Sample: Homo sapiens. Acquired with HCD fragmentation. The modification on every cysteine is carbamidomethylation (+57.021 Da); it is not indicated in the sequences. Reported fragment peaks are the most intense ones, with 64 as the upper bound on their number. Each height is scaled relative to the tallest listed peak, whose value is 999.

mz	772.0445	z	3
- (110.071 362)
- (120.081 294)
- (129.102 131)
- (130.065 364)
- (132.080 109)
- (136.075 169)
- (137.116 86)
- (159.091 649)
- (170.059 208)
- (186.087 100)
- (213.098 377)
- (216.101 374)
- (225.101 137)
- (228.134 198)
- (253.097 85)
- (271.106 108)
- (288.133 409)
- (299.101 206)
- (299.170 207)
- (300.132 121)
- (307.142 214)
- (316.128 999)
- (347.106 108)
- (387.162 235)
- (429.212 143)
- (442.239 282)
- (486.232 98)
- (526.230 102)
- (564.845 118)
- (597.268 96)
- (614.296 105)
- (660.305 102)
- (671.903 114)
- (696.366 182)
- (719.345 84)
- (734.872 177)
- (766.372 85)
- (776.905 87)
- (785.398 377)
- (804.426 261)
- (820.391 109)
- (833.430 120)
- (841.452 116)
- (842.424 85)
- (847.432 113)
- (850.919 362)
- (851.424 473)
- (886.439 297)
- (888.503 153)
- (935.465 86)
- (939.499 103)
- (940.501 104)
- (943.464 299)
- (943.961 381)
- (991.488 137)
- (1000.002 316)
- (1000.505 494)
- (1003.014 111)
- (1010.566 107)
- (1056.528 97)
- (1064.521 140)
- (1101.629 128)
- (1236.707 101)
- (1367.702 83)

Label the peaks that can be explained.
213.098 = y(2)+, 300.132 = y(3)+, 387.162 = y(4)+, 486.232 = y(5)+, 696.366 = y(7)+, 939.499 = y(9)+, 1367.702 = y(13)+, 734.872 = y(14)++, 785.398 = y(15)++, 850.919 = y(16)++, 886.439 = y(17)++, 943.464 = y(18)++, 1000.002 = y(19)++, 1064.521 = y(20)++, 316.128 = b(2)+, 429.212 = b(3)+, 614.296 = b(5)+, 991.488 = y(19)-NH3++, 526.230 = b(4)-NH3+, 597.268 = b(5)-NH3+, 288.133 = a(2)+, 766.372 = precursor-NH3+++, 186.087 = NA internal, 228.134 = LN internal, 299.170 = LNA internal, 110.071 = imm(H), 159.091 = imm(W), 851.424 = y(16)++ M+1, 940.501 = y(9)+ M+1, 943.961 = y(18)++ M+1, 1000.505 = y(19)++ M+1

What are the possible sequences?
WELNAMTTNSNISRPIVSSHG, 99%

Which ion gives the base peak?
Peak at m/z 316.128, assigned b(2)+: the first 2 residues (WE), charge 1+.

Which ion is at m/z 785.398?
Assignment for m/z 785.398: y(15)++, i.e. the last 15 residues (TTNSNISRPIVSSHG), charge 2+.

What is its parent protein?
Kelch domain-containing protein 3 (KLHDC3, Q9BQ90), residues 362 to 382.

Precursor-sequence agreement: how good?
Since the calculated m/z is 772.0463, the error works out to -2.4 ppm.